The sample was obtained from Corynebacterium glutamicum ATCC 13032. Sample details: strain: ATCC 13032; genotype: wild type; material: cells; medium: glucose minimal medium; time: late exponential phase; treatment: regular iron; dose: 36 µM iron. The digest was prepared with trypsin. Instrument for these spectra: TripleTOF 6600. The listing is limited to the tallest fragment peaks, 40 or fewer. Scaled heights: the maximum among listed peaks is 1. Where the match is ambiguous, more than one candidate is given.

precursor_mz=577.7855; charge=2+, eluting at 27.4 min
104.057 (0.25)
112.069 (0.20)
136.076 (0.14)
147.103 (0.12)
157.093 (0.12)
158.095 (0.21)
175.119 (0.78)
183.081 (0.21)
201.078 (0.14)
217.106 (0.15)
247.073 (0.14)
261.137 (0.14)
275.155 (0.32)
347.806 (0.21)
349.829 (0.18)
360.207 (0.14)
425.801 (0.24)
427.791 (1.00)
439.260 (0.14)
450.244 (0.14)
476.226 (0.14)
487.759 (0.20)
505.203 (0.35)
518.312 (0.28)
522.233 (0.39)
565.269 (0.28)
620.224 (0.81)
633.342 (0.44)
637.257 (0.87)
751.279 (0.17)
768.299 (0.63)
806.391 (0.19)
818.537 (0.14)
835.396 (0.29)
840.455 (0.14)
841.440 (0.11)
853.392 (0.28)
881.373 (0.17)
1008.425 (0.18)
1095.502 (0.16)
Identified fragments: 175.119 [y1], 518.312 [y4], 633.342 [y5], 835.396 [y7], 522.233 [b4], 637.257 [b5], 768.299 [b6], 881.373 [b7], 158.095 [y1-17], 505.203 [b4-17], 620.224 [b5-17], 751.279 [b6-17], 853.392 [a7], 247.073 [internal-DM], 136.076 [Y immonium]
Match: RYSDDMIVR
Reliability: very high
Competing matches: n/a
Modified residues: none | Formula: C48H79N15O16S | Monoisotopic mass: 1153.5550 Da | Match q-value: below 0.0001 | Source protein: Large ribosomal subunit protein uL2 (rplB, Q8NT05) | Residues: 262-270